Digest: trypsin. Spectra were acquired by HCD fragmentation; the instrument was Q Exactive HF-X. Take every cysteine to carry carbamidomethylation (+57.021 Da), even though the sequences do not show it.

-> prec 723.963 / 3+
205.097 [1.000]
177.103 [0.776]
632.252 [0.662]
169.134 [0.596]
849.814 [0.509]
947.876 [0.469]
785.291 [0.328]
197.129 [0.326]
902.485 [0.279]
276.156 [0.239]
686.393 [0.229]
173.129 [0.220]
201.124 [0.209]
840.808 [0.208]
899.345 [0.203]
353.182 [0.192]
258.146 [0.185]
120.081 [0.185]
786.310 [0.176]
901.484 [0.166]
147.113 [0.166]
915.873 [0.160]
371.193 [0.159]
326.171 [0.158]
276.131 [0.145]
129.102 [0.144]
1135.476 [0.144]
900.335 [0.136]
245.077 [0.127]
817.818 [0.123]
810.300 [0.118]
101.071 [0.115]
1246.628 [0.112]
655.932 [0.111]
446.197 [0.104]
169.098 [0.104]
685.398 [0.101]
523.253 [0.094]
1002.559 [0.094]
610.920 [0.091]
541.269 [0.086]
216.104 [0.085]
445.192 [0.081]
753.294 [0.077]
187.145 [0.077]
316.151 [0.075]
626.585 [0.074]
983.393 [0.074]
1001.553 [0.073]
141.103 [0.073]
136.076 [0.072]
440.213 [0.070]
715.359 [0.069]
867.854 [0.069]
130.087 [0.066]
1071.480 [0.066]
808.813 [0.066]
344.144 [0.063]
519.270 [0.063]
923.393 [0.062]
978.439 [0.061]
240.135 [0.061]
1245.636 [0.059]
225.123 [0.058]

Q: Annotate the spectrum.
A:
y1: 147.113
y2: 276.156
y7: 923.393
y9: 1135.476
y13++: 785.291
y14++: 849.814
y15++: 899.345
y16+++: 632.252
y17++: 983.393
y17+++: 655.932
b2: 205.097
b3: 276.131
y1-H2O: 129.102
y1-NH3: 130.087
y2-H2O: 258.146
y9-CH4SO: 1071.480
y13-CH4SO++: 753.294
y14-CH4SO++: 817.818
y14-H2O++: 840.808
a2: 177.103
AP-CO internal: 141.103
AP internal: 169.098
PV-CO internal: 169.134
PV internal: 197.129
DE internal: 245.077
PVE internal: 326.171
imm F: 120.081

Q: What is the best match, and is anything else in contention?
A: GFAPVEGCGCPDHTFM[Oxidation]DEK, 99%